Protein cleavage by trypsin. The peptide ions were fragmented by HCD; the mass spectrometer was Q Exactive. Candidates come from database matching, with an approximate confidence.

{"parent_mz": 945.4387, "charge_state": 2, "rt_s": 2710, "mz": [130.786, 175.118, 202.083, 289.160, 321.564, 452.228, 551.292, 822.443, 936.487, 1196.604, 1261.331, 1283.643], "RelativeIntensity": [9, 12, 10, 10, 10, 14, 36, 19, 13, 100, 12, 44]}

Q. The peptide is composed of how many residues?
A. Residue count: 16.

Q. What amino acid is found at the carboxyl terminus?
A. R, arginine.

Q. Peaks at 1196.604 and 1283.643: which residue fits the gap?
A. Delta = 87.039; match: serine (S) (residue mass 87.032).

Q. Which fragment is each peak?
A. 175.118 (y1 +R) | 289.160 (y2 +N) | 452.228 (y3 +Y) | 551.292 (y4 +V) | 822.443 (y7 +ATV) | 936.487 (y8 +N) | 1196.604 (y10 +PY) | 1283.643 (y11 +S) | 202.083 (internal SN)

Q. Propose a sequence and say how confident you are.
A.
  EFSNESPYNATVVYNR	99%

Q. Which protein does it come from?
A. Clustered mitochondria protein 1 (CLU1, Q03690), residues 1072 to 1087.

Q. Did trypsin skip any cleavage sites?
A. Missed sites: 0.

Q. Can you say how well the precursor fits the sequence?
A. +2.0 ppm, based on a calculated m/z of 945.4369.

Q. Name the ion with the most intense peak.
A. The annotation at m/z 1196.604 is y10, which stands for the last 10 residues (PYNATVVYNR), charge 1+.